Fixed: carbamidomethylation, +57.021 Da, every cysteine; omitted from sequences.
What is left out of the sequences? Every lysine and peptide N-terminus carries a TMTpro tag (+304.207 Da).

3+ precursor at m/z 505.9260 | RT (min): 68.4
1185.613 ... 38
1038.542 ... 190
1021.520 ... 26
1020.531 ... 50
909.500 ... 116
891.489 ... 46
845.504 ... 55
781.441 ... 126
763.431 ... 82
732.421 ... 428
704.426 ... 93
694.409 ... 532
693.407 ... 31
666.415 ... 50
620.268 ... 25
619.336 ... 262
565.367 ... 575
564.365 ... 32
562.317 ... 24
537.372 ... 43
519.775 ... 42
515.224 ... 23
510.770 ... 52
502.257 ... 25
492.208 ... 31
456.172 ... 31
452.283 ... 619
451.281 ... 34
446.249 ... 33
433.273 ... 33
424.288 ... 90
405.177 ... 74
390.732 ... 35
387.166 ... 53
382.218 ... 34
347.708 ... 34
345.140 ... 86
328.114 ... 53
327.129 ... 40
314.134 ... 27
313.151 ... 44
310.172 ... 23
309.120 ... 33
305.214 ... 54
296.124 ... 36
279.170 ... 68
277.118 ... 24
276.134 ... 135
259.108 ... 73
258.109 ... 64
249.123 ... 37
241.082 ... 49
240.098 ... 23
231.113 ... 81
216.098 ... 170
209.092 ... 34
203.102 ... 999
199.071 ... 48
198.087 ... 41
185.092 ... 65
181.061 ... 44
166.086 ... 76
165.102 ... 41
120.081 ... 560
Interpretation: FLESQEFQPS - confident, 99%
Error: -1.1 ppm
Share of listed intensity explained: 73%
Backbone bonds with an ion: 8 of 9
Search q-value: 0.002
Source protein: Serine/threonine-protein phosphatase 2A 56 kDa regulatory subunit epsilon isoform (Ppp2r5e, Q61151)
Residues: 161-170
Protein's organism: Mus musculus
Specificity: one end was not made by the enzyme
Fragment annotation:
imm F	120.081
y(2)-18	185.092
internal-SQ-18	198.087
y(2)	203.102
internal-SQ	216.098
internal-QE-18	240.098
internal-EF-28	249.123
internal-QE	258.109
internal-EF-18	259.108
internal-FQ	276.134
internal-EF	277.118
intact tag	305.214
y(3)-18	313.151
y(3)-17	314.134
internal-ESQ-18	327.129
internal-ESQ	345.140
internal-QEF-18	387.166
internal-QEF	405.177
a(1)	424.288
b(1)	452.283
internal-SQEF	492.208
a(2)	537.372
b(2)	565.367
a(3)	666.415
b(3)	694.409
b(4)-18	763.431
b(4)	781.441
b(5)-18	891.489
b(5)	909.500
b(6)-18	1020.531
b(6)-17	1021.520
b(6)	1038.542
b(7)	1185.613

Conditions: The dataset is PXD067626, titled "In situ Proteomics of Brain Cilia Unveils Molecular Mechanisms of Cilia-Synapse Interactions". Biological source: Mus musculus. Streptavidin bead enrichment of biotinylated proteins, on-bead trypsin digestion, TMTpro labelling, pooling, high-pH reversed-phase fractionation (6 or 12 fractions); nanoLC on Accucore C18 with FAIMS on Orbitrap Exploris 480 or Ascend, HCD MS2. Sample details: extract: streptavidin-enriched biotinylated proteins; fraction: fraction 4. The protease here was trypsin. Method used for fragmentation: HCD.